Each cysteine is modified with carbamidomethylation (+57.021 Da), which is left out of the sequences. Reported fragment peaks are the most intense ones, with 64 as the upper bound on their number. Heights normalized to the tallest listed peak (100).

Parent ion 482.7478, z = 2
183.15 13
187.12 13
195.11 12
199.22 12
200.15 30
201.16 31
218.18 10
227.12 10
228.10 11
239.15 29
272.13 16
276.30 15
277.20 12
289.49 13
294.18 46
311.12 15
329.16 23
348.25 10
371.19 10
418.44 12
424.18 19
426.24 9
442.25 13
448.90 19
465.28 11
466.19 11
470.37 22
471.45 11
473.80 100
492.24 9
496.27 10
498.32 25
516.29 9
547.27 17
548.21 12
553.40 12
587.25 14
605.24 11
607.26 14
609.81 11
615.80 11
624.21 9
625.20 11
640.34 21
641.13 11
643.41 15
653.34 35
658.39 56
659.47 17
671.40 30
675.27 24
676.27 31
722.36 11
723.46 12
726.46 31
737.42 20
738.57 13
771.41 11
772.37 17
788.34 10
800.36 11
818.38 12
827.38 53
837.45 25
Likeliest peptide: HTLDGFFK
Estimated probability: 0.95
Elemental formula: C46H65N11O12
Theoretical neutral mass: 963.4814 Da
Precursor mass error: -0.4 ppm
Explained intensity: 31%
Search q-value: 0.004
Precursor neutral mass: 963.481 Da
Residues the ladder does not order: L3-D4, G5-F6
Assigned peaks:
b2: 239.15
y2: 294.18
precursor-18^2+: 473.80
y4: 498.32
b6-18: 653.34
b6: 671.40
y6: 726.46
b7-18: 800.36
b7: 818.38
y7: 827.38

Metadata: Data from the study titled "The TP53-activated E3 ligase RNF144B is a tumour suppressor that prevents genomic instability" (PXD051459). The biological source of the sample is Mus musculus. GFP-sorted MEFs lysed in 6 M urea/200 mM ammonium bicarbonate, sonicated, digested with trypsin and Lys-C; 2 µg analysed label-free by LC-MS/MS with a 90 min gradient on an Orbitrap Eclipse; Proteome Discoverer/Mascot search. Conditions of this sample: material: oncogene-expressing (E1A, HRas G12V) mouse embryonic fibroblasts; genotype: Rnf144b knockdown (shRNA); medium: DMEM with 10% FBS. enzyme=trypsin. Mass spectrometer: Orbitrap Eclipse. Fragmentation method: HCD. Expect fragment mass errors of up to 0.5 m/z.